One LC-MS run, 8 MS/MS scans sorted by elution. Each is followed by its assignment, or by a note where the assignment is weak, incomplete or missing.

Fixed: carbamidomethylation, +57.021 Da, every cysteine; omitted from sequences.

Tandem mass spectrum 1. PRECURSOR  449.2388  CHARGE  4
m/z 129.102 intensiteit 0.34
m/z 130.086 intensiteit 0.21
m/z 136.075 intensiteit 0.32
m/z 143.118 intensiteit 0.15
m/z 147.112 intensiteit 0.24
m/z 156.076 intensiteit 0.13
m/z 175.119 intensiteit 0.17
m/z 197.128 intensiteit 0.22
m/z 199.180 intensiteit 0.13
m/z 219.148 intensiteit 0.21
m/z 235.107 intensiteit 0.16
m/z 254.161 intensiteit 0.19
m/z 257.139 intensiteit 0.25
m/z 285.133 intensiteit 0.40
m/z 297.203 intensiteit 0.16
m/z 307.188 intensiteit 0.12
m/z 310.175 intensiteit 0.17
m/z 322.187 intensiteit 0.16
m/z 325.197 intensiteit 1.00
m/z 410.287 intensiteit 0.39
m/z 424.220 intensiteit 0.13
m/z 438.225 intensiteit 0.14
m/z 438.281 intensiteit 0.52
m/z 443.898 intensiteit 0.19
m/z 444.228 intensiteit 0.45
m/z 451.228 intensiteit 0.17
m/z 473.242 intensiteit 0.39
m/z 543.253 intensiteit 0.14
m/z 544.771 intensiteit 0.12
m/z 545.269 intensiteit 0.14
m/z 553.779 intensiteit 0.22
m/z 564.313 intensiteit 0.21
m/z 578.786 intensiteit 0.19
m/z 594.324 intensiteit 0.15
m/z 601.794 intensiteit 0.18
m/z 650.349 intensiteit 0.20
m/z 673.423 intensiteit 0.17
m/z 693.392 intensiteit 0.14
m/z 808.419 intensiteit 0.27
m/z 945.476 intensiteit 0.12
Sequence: RPAIFTYHDVGLNYK
Assignment confidence: 0.99
Elemental formula: C84H124N22O22
Calculated monoisotopic mass: 1792.9261 Da
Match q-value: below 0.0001
Observed mass: 1792.926 Da
Fragment annotation:
129.102: y1-18
130.086: y1-17
136.075: immonium Y
147.112: y1
254.161: b2
297.203: a3
307.188: b3-18
310.175: y2
325.197: b3
410.287: a4
424.220: y3
438.281: b4
473.242: y8^2
594.324: y5
693.392: y6
808.419: y7
945.476: y8

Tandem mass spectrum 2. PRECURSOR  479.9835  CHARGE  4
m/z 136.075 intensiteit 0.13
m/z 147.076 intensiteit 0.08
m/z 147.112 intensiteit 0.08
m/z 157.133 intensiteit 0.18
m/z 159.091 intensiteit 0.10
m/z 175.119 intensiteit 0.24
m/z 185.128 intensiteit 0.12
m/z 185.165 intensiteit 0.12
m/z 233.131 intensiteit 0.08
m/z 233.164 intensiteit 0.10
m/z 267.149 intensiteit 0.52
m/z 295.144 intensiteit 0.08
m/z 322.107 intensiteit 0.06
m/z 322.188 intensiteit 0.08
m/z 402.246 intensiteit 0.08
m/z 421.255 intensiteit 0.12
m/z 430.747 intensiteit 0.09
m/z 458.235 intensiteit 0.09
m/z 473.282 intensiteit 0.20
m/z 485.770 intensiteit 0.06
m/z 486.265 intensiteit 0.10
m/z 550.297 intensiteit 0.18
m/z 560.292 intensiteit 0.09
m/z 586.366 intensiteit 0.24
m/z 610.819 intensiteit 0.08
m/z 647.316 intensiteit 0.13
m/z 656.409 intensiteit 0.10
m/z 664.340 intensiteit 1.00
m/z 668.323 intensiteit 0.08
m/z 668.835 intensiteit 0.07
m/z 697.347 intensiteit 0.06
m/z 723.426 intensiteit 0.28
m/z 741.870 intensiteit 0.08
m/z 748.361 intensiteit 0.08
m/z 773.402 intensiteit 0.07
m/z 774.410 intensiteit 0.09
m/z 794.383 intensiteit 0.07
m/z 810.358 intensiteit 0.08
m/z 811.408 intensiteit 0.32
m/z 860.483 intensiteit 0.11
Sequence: SSM[Oxidation]LFDTMQHHLALNR
Assignment confidence: 0.99
Elemental formula: C81H129N25O25S2
Calculated monoisotopic mass: 1915.9033 Da
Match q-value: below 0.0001
Observed mass: 1915.905 Da
Fragment annotation:
147.076: a2
175.119: y1
322.107: b3
322.188: HLA internal
402.246: y3
430.747: y7^2
473.282: y4
486.265: y8-17^2
560.292: y9^2
586.366: y5
610.819: y10^2
723.426: y6
741.870: y12^2
860.483: y7

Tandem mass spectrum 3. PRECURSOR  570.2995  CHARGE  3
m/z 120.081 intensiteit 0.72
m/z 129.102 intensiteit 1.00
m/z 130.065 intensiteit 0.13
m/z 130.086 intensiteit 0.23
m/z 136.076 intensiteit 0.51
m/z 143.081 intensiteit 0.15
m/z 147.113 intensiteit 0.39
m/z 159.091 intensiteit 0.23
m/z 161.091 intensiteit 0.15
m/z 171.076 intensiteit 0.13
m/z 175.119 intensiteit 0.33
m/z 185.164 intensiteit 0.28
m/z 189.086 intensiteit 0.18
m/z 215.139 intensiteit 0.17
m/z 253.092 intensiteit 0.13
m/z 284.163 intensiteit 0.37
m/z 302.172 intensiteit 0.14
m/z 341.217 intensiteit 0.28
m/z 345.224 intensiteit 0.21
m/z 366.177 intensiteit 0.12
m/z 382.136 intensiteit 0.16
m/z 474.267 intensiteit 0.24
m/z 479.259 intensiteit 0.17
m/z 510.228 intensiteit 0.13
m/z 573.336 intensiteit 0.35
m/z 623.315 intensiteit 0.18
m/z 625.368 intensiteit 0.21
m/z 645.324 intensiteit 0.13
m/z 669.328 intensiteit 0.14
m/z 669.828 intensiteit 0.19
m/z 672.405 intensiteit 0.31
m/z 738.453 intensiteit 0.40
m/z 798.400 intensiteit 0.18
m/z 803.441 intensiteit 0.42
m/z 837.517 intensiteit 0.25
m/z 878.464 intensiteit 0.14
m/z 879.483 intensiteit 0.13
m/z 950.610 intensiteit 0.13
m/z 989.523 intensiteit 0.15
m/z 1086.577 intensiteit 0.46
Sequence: LKEDHPWMVVEGIR
Assignment confidence: 0.99
Elemental formula: C77H121N21O21S
Calculated monoisotopic mass: 1707.8767 Da
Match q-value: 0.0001
Observed mass: 1707.877 Da
Fragment annotation:
159.091: immonium W
175.119: y1
345.224: y3
382.136: EDH internal
474.267: y4
510.228: KEDH internal
573.336: y5
623.315: b5
669.828: y11^2
672.405: y6
798.400: y13^2
803.441: y7
989.523: y8
1086.577: y9
Likely co-fragmented peptide: STLVLHDLLK [z=2] - y1 147.113, b2 189.086, b3 302.172, y5 625.368, y6 738.453, y7 837.517

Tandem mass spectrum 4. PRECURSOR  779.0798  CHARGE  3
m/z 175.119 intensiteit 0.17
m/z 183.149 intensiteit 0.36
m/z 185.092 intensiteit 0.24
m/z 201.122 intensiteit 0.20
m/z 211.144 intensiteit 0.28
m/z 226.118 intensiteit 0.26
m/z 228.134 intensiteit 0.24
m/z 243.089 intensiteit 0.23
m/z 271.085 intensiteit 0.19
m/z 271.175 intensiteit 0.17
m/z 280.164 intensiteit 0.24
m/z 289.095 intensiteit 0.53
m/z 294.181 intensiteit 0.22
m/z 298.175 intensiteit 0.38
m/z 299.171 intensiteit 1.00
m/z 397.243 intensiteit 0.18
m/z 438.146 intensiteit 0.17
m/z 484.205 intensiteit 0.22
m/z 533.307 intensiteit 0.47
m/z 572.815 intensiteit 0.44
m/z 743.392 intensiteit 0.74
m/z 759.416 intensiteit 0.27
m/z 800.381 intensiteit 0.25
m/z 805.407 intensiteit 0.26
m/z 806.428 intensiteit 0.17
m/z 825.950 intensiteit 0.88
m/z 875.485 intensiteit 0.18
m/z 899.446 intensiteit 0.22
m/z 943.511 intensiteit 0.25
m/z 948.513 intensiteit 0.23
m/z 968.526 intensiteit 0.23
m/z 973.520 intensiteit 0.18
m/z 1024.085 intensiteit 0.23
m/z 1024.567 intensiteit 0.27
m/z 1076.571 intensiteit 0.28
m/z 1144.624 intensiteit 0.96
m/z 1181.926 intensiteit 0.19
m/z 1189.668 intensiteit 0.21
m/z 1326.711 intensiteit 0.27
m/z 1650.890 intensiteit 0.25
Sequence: QCPSIVPQVHIQAATATPAAFK
Assignment confidence: 0.90
Elemental formula: C104H167N29O30S
Calculated monoisotopic mass: 2334.2154 Da
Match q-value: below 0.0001
Observed mass: 2334.218 Da
Fragment annotation:
271.085: b2-18
280.164: PSI-18 internal
289.095: b2
294.181: y2
298.175: PSI internal
397.243: PSIV internal
533.307: y5
825.950: y16^2
875.485: y17^2
948.513: y10
1076.571: y11
1326.711: y13
1650.890: y16

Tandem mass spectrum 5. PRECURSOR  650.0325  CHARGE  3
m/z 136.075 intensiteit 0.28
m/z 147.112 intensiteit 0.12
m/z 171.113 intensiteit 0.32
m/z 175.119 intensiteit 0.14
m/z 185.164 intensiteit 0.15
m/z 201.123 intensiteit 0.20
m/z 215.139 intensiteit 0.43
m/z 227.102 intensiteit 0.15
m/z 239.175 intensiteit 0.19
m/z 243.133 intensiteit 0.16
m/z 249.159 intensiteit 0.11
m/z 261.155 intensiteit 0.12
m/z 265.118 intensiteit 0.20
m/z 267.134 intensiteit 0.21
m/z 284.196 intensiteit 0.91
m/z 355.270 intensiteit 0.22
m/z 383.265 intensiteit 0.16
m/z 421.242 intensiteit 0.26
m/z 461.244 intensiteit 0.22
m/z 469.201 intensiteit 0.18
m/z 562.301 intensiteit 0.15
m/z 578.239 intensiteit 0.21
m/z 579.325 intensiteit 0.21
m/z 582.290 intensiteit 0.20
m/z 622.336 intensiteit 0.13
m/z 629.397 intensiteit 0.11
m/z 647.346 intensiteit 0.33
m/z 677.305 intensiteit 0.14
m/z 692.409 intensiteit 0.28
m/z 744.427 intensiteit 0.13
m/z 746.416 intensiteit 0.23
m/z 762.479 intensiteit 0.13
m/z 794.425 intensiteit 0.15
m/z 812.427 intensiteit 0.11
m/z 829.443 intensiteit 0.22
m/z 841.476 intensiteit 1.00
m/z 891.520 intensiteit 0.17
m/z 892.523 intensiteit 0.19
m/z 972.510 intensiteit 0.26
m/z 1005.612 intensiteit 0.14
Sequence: QSHLLLQSSLPDQQLLK
Assignment confidence: 0.90
Elemental formula: C86H146N24O27
Calculated monoisotopic mass: 1947.0789 Da
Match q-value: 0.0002
Observed mass: 1947.076 Da
Fragment annotation:
147.112: y1
355.270: y3-18
421.242: y7^2
469.201: PDQQ internal
562.301: b5-17
579.325: b5
582.290: PDQQL internal
629.397: y5
692.409: b6
744.427: y6
841.476: y7

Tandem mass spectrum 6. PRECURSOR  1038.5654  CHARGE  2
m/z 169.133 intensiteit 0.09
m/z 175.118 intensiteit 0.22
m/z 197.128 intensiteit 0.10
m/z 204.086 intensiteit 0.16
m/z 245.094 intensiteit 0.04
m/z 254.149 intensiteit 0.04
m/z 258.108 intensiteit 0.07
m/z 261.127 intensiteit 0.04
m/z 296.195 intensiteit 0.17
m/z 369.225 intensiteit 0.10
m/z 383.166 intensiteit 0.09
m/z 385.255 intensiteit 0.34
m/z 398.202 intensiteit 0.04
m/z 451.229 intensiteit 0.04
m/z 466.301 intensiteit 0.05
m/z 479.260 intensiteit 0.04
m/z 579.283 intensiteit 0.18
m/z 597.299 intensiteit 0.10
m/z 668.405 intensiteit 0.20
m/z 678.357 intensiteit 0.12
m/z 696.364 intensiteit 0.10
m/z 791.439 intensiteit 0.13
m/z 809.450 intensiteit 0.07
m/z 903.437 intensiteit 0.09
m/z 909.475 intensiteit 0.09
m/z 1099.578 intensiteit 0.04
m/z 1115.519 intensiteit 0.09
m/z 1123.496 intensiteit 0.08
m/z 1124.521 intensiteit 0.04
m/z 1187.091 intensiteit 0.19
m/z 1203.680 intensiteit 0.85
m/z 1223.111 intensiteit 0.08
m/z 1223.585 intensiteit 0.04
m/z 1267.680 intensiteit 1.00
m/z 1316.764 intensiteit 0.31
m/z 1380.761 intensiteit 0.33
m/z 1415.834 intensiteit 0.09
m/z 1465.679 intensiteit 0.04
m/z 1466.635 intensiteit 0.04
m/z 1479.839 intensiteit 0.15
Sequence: GAAGSGPVVLPAGM[Oxidation]INPSVPIR
Assignment confidence: 0.90
Elemental formula: C91H154N26O27S
Calculated monoisotopic mass: 2075.1197 Da
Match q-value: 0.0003
Observed mass: 2075.116 Da
Fragment annotation:
169.133: PV-28 internal
175.118: y1
197.128: PV internal
254.149: GPV internal
261.127: M[Oxidation]I internal
296.195: PVV internal
383.166: b6-18
385.255: y3
398.202: NPSV internal
579.283: b8-18
597.299: b8
668.405: y6
678.357: b9-18
696.364: b9
791.439: b10-18
809.450: b10
1203.680: y12-64
1267.680: y12
1316.764: y13-64
1380.761: y13
1415.834: y14-64
1479.839: y14

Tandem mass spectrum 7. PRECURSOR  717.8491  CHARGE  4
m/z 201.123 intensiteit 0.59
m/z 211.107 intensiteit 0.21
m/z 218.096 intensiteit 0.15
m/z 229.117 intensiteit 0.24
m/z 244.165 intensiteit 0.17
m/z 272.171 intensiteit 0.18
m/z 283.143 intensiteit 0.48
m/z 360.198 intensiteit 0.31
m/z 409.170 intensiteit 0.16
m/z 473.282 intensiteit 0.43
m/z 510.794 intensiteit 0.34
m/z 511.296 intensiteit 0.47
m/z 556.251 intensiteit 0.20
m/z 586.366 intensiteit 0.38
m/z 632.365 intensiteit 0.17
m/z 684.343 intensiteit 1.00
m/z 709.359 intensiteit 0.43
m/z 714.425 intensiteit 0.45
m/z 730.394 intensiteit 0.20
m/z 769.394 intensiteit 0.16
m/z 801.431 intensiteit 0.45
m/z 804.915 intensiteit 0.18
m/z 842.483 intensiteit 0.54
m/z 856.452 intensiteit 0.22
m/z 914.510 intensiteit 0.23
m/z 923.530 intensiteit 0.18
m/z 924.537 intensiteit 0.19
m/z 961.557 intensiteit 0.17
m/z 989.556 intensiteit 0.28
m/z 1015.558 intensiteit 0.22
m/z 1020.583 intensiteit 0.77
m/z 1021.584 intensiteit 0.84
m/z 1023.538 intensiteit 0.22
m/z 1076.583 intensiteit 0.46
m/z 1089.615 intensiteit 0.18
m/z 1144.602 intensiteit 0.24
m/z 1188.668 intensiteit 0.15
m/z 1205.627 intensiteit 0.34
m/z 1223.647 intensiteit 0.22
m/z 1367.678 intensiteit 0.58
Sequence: SPPVAMETASTGMAAVPDALDHSPSSTLK
Assignment confidence: 0.60
Observed mass: 2867.367 Da
Fragment annotation:
360.198: y7^2
632.365: y6
684.343: y13^2
769.394: y15^2
804.915: y16^2
856.452: y8
1367.678: y13

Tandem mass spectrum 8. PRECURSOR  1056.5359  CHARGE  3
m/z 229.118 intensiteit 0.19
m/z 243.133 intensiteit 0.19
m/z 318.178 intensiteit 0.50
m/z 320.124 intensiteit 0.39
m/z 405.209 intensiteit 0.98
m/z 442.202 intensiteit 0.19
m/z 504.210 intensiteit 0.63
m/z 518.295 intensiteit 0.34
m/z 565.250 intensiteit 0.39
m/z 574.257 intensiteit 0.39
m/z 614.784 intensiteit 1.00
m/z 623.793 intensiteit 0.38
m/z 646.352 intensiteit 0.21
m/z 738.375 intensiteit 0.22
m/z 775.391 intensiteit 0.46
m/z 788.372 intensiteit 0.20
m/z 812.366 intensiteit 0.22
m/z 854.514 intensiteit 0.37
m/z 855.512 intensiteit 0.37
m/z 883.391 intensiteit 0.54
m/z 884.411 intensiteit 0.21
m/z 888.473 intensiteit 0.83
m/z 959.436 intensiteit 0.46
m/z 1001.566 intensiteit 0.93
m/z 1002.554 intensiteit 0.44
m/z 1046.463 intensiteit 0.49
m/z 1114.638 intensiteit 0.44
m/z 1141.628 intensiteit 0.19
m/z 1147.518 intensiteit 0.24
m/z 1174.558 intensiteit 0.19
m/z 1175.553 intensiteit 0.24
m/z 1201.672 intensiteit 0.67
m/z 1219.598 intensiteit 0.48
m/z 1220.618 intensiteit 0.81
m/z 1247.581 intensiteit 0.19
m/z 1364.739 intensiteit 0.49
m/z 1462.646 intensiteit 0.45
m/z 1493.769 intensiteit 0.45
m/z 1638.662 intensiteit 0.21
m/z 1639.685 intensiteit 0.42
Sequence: VGEM[Oxidation]APPNAYTVTDLVEYSIIIEQLSNGK
Assignment confidence: 0.99
Elemental formula: C140H223N33O48S
Calculated monoisotopic mass: 3166.5744 Da
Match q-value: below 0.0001
Observed mass: 3166.586 Da
Fragment annotation:
229.118: DL internal
243.133: IE internal
318.178: y3
405.209: y4
504.210: b5
518.295: y5
646.352: y6
775.391: y7
812.366: b8
883.391: b9
888.473: y8
1001.566: y9
1046.463: b10
1114.638: y10
1147.518: b11
1201.672: y11
1364.739: y12
1462.646: b14
1493.769: y13

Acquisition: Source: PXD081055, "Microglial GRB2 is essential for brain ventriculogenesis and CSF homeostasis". The sample was prepared from Mus musculus. The sample: material: whole brain; genotype: microglia-specific Grb2 knockout (Cx3cr1-Cre Grb2 fl/fl); health: hydrocephalus. For digestion, trypsin was used. Data were collected with HCD fragmentation on Q Exactive Plus.